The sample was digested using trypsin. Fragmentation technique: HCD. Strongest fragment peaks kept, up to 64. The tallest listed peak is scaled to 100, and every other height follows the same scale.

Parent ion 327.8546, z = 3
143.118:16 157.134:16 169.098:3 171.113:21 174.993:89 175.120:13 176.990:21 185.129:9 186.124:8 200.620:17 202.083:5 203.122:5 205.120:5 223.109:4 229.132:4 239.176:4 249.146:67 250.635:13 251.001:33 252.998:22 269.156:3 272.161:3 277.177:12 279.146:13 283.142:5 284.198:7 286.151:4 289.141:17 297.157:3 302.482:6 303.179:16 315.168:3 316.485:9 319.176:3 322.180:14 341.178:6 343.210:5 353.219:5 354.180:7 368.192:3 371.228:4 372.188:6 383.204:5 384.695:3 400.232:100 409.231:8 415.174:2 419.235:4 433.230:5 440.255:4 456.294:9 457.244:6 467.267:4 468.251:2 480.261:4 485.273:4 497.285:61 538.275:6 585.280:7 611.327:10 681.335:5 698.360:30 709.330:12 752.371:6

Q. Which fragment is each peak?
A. 175.120: y1 +R, 303.179: y2 +Q, 400.232: y3 +P, 200.620: y3++, 497.285: y4 +P, 249.146: y4++, 611.327: y5 +N, 698.360: y6 +S, 171.113: b2 +VA, 284.198: b3 +I, 371.228: b4 +S, 485.273: b5 +N, 286.151: y2-NH3, 383.204: y3-NH3, 480.261: y4-NH3, 681.335: y6-NH3, 433.230: y8-NH3++, 353.219: b4-H2O, 467.267: b5-H2O, 468.251: b5-NH3, 143.118: a2, 322.180: parent-NH3+++, 157.134: internal AI-CO, 185.129: internal AI, 202.083: internal SN, 272.161: internal AIS, 297.157: internal ISN-H2O, 315.168: internal ISN

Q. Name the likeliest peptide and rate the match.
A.
1) VAISNPPQR [99%]

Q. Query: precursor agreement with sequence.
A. Theoretical m/z = 327.8541, thus error = +1.7 ppm.

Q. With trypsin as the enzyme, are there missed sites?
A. No missed sites.

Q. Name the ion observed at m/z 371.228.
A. m/z 371.228 is b4: the first 4 residues (VAIS), charge 1+.